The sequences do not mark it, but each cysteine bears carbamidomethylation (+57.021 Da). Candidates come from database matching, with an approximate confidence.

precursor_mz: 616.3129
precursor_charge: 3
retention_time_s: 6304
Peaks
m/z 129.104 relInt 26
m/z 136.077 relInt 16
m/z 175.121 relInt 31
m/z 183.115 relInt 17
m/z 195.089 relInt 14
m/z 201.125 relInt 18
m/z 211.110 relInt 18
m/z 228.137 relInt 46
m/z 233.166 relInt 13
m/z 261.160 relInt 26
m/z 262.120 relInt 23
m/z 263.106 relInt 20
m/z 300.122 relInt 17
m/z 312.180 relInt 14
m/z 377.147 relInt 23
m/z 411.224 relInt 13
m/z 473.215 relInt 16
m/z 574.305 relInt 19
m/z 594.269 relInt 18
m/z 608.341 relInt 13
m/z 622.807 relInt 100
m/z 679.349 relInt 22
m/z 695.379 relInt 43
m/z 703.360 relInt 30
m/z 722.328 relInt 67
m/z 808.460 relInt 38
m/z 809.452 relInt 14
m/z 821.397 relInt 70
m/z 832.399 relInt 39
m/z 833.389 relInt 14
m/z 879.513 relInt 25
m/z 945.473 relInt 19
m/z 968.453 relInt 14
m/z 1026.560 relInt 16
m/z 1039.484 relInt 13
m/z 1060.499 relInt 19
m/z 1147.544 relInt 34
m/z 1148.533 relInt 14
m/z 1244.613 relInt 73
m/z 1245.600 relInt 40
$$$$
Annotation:
136.08  imm(Y)
175.12  y1
211.11  b2-NH3
228.14  b2
262.12  int. NF
263.11  int. FD
300.12  int. PSD
312.18  y2
377.15  int. NFD
473.22  b4-NH3
574.31  y4
622.81  y10^2
679.35  y11^2
703.36  y5
832.40  y6
945.47  y7
1060.50  y8
1147.54  y9
1244.61  y10
Top hit: INFDLPSDIEEYVHR
ID confidence: secure, 99%
PTMs: none
Formula: C83H123N21O27
Monoisotopic mass: 1845.8897 Da
Mass error: +14.7 ppm
Cleavages seen: 11 of 14
Measured neutral mass: 1845.917 Da
Peptide ends: one end was not made by the enzyme

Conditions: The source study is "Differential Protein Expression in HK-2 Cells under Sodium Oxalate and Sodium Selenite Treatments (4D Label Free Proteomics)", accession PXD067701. The specimen is from Homo sapiens. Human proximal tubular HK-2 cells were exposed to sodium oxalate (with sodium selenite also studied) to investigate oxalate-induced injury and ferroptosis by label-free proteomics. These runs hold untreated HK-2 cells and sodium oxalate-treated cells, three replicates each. Recorded for this sample: strain: HK-2; material: cells. Digestion enzyme: trypsin. Spectra were acquired by HCD fragmentation; the instrument was Q Exactive.